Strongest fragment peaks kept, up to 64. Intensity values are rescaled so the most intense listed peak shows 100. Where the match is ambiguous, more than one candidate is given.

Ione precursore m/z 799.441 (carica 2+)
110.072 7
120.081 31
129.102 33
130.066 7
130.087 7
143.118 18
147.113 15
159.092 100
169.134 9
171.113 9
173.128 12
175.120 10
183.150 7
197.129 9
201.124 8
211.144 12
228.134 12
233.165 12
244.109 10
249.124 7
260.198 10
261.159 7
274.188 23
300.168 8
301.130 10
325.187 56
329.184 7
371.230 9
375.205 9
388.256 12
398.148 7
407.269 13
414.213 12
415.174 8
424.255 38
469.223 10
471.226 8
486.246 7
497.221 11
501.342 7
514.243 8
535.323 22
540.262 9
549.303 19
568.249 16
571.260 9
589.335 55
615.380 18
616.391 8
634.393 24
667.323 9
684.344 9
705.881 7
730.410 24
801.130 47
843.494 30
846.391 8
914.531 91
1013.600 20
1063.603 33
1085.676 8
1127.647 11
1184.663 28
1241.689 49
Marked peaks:
ion	m/z
y1+ +K	147.113
y2+ +I	260.198
y3+ +Q	388.256
y4+ +L	501.342
y5+ +N	615.380
y6+ +D	730.410
y7+ +L	843.494
y8+ +A	914.531
y9+ +V	1013.600
y10+ +N	1127.647
y11+ +G	1184.663
y12+ +G	1241.689
b2+ +GI	171.113
b4+ +WG	414.213
b7+ +GNV	684.344
y1-H2O+	129.102
y1-NH3+	130.087
y3-NH3+	371.230
y13-NH3++	705.881
b6-NH3+	568.249
b7-NH3+	667.323
a2+	143.118
internal NL	228.134
internal WG	244.109
internal IW	300.168
internal WGG	301.130
internal WGGN	415.174
imm(W)	159.092
Sequence: GIWGGNVALDNLQIK [near certain, 99%]
Modified residues: none
Explained intensity: 51%
Bonds covered: 13 of 14
Source protein: Intermembrane lipid transfer protein VPS13C (VPS13C, Q709C8)
Protein positions: 30-44
Species: Homo sapiens
Order not fixed by the main ion series: G1-I2

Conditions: The sample derives from Homo sapiens. Fragmentation = HCD.